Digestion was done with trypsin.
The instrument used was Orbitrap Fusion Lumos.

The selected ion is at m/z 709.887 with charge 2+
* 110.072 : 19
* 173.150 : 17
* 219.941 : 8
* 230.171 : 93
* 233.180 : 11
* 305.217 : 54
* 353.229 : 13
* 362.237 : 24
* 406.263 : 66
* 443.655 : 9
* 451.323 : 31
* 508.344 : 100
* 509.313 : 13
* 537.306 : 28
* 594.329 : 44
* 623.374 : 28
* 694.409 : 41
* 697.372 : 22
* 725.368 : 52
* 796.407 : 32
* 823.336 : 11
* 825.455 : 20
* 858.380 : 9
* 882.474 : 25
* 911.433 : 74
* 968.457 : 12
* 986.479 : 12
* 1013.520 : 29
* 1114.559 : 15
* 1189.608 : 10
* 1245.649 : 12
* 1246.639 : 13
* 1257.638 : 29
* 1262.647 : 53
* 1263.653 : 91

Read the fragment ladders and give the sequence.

Given a precursor m/z of 709.887 and a charge of 2+, the neutral mass equals 1417.759 Da.

y series read C-terminus first; origin at water plus a proton (19.018):
y1 451.323: +432.305 = K(+304.21)
y2 508.344: +57.021 = G
y3 623.374: +115.030 = D
y4 694.409: +71.035 = A
y5 825.455: +131.046 = M
y6 882.474: +57.019 = G
y7 1013.520: +131.046 = M
Mass difference, last y ion to MH+: 405.25 = T with the terminal +304.21

We read the b series from the N-terminus, starting from a proton (1.007):
b1 406.263: +405.256 = T with the terminal +304.21
b2 537.306: +131.043 = M
b3 594.329: +57.023 = G
b4 725.368: +131.039 = M
b5 796.407: +71.039 = A
b6 911.433: +115.026 = D
b7 968.457: +57.024 = G
Last b ion to whole peptide (MH+, less water): 432.30 = K(+304.21)

The matching sequence is (tmtpro)-TMGMADGK(tmtpro), which has a calculated mass of 1417.755 Da.

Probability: 99%
Labelled peaks: {"y2": 508.344, "b6": 911.433, "b1": 406.263, "cleaved tag": 305.217, "b4": 725.368, "b3": 594.329, "y4": 694.409, "b5": 796.407, "y1": 451.323, "y7": 1013.520, "y3": 623.374, "b2": 537.306, "y6": 882.474, "a4": 697.372, "y5": 825.455, "a2": 509.313, "b7": 968.457}